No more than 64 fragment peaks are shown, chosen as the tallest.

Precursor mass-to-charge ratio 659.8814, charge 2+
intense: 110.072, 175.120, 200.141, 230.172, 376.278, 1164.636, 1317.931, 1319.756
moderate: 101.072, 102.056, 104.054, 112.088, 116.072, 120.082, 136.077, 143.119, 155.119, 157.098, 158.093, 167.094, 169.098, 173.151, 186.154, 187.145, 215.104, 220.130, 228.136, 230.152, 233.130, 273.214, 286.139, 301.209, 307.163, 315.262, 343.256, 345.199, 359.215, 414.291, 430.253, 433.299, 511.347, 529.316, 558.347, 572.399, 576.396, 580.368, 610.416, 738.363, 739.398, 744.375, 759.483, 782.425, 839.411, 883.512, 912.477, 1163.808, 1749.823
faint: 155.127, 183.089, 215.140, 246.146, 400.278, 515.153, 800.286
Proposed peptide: [TMT6plex]-IGHSDFGK[TMT6plex], high, 90%
Formula: C54[13C]8H97N13[15N]2O16
Precursor error: +2.7 ppm
Share of listed intensity explained: 26%
Bonds covered: 6 of 7
Measured neutral mass: 1317.748 Da
Residues the ladder does not order: S4-D5
Peak annotations: 230.172 = tag ion; 376.278 = y1; 110.072 = imm. H; 343.256 = b1; 580.368 = y3; 120.082 = imm. F; 315.262 = a1; 782.425 = y5; 739.398 = b5; 433.299 = y2; 400.278 = b2

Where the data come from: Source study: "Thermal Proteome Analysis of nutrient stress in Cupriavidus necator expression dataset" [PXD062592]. This one is from Cupriavidus necator H16. Recorded for this sample: strain: H16; material: cells. Enzyme used for proteolysis: trypsin. Spectrometer: Q Exactive. Peaks come from MaxQuant's processed lists, in which most multiply charged fragments are given as 1+.